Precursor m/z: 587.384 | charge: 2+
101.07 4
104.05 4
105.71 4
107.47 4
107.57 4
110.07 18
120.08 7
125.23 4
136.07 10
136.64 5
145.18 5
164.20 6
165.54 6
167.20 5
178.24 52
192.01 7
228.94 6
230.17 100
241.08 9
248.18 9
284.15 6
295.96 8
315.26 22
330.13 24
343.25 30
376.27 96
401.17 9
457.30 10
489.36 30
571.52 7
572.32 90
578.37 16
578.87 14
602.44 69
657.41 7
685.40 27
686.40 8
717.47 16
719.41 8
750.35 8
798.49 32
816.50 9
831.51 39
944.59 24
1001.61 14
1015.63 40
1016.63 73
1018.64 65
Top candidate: [TMT6plex]-GGLDIIK[TMT6plex] (80%)
Ion assignments: 230.17 whole tag | 376.27 y1 | 457.30 b3 | 489.36 y2 | 572.32 b4 | 578.37 p-H2O^2+ | 578.87 p-NH3^2+ | 602.44 y3 | 657.41 a5 | 685.40 b5 | 717.47 y4 | 798.49 b6

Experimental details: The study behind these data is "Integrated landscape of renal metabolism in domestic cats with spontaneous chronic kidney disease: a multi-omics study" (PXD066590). Biological source: Felis catus. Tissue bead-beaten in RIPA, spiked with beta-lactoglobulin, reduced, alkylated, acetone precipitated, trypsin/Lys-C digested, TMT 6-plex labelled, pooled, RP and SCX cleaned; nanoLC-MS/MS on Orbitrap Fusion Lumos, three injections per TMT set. Sample conditions: material: kidney cortex. Proteins were proteolysed with trypsin. Instrument for these spectra: Orbitrap Fusion Lumos.